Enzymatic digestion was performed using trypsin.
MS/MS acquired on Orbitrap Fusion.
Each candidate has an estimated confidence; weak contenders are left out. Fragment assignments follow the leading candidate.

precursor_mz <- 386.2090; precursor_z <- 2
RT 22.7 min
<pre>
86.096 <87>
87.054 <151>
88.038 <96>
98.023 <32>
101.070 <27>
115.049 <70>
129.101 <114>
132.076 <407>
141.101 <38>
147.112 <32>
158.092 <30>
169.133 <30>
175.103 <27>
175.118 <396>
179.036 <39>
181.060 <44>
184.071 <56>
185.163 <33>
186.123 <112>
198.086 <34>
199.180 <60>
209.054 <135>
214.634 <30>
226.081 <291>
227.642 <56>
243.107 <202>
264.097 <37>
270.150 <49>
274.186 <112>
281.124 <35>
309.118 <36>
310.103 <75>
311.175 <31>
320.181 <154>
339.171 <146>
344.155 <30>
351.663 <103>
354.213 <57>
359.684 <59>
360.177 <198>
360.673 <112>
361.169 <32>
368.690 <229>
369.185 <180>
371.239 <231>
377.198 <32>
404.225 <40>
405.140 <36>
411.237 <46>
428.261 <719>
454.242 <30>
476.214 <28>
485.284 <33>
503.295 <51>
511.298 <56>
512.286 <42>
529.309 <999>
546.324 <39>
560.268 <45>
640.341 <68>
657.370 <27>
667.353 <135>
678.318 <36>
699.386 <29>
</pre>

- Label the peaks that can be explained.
  175.118: y1, 274.186: y2, 371.239: y3, 428.261: y4, 214.634: y4(2+), 529.309: y5, 657.370: y6, 243.107: b2, 344.155: b3, 158.092: y1-17, 354.213: y3-17, 411.237: y4-17, 511.298: y5-18, 512.286: y5-17, 640.341: y6-17, 320.181: y6-18(2+), 226.081: b2-17, 87.054: a1, 377.198: precursor-18(2+), 101.070: Imm-Q

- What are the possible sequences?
  NQTGPVR, probability 99%

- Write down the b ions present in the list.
  b2 and b3.

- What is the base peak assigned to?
  Ion: y5. m/z: 529.309. Corresponds to the last 5 residues (TGPVR), charge 1+.

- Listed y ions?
  y1, y2, y3, y4, y5 and y6.

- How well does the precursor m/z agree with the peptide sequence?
  Compared with the calculated m/z (386.2090), the error amounts to -0.1 ppm.